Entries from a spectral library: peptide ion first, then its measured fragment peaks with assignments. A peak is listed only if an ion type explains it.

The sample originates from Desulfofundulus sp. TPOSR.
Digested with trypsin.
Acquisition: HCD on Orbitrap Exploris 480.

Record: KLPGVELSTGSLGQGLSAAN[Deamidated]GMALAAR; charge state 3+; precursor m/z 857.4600
(175.12, 10) y1
(186.09, 6) int GQ
(242.19, 12) b2
(317.19, 7) y3
(383.19, 9) int PGVE
(430.28, 8) y4
(495.33, 10) b5
(496.28, 9) int PGVEL
(501.32, 10) y5
(583.31, 8) int PGVELS
(632.35, 9) y6
(684.38, 10) b14++
(689.38, 35) y7
(703.88, 7) b15-H2O++
(712.90, 28) b15++
(737.45, 9) b7
(804.41, 83) y8
(848.46, 7) b18++
(851.78, 6) precursor-NH3+++
(875.44, 94) y9
(946.48, 50) y10
(1015.52, 10) y11-H2O
(1033.52, 100) y11
(1051.57, 8) b11-H2O
(1069.59, 14) b11
(1146.60, 12) y12
(1182.67, 11) b12
(1203.61, 23) y13
(1239.69, 11) b13
(1367.75, 7) b14
(1388.70, 7) y15
(1424.79, 8) b15
Certainty: firm

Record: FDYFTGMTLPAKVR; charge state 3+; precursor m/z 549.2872
(104.05, 7) Imm-M
(120.08, 100) Imm-F
(136.08, 51) Imm-Y
(175.12, 11) y1
(235.11, 22) a2
(263.10, 25) b2
(283.15, 17) int YF-CO
(285.69, 17) y5++
(311.14, 7) int YF
(426.17, 8) b3
(473.33, 6) y4
(486.79, 10) y9++
(537.31, 20) y10++
(570.37, 90) y5
(610.85, 9) y11++
(784.51, 31) y7
(915.55, 9) y8
(972.57, 28) y9
(1073.62, 22) y10
Certainty: firm